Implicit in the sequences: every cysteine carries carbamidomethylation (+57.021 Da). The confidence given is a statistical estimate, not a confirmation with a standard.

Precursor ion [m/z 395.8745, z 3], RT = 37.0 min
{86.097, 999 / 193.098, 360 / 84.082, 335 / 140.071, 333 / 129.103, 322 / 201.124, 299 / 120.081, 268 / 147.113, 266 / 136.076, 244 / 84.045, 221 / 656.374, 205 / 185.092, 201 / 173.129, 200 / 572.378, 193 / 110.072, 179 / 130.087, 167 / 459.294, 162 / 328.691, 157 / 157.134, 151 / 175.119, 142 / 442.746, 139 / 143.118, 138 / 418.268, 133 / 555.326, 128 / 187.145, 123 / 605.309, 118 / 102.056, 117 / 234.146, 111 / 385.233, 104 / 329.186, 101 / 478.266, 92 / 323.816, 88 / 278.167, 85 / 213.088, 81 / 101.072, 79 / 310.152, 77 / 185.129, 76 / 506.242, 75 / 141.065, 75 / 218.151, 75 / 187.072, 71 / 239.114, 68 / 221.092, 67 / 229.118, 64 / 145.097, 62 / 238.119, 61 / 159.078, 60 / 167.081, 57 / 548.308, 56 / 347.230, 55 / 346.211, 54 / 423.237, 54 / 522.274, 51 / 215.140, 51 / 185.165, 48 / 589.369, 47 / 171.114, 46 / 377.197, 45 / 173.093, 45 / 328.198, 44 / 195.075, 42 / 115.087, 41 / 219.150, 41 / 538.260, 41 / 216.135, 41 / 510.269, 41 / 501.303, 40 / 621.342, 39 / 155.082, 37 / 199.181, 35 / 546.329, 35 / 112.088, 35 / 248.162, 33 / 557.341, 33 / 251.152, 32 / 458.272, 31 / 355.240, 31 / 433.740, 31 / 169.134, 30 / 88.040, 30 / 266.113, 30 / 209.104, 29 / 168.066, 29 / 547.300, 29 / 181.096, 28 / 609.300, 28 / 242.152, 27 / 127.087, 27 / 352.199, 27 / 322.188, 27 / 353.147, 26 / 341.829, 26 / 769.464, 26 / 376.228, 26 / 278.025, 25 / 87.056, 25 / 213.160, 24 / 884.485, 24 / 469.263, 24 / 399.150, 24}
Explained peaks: 147.113 y1 +K | 234.146 y2 +S | 347.230 y3 +L | 418.268 y4 +A | 555.326 y5 +H | 278.167 y5++ | 656.374 y6 +T | 328.691 y6++ | 769.464 y7 +I | 385.233 y7++ | 884.485 y8 +D | 442.746 y8++ | 478.266 y9++ +A | 129.103 y1-H2O | 130.087 y1-NH3 | 216.135 y2-H2O | 201.124 y4-NH3++ | 376.228 y7-H2O++ | 433.740 y8-H2O++ | 469.263 y9-H2O++ | 213.088 b2-H2O | 399.150 b4-H2O | 102.056 a1 | 310.152 internal THA | 322.188 internal HAL | 352.199 internal ITH | 423.237 internal ITHA | 84.045 immonium E-H2O | 84.082 immonium K-NH3 | 86.097 immonium L/I | 88.040 immonium D | 110.072 immonium H
Possible identities:
1) ETADITHALSK 0.99
Chemical formula: C50H84N14O19 | Precursor error: -1.7 ppm | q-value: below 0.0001 | Taxon: Homo sapiens | Observed mass: 1184.602 Da

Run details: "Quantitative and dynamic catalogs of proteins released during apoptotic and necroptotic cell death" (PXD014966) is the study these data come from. The sample was sourced from Homo sapiens. Recorded for this sample: time: 7 h; method: label-free. Cleaved with trypsin. Fragmented by HCD.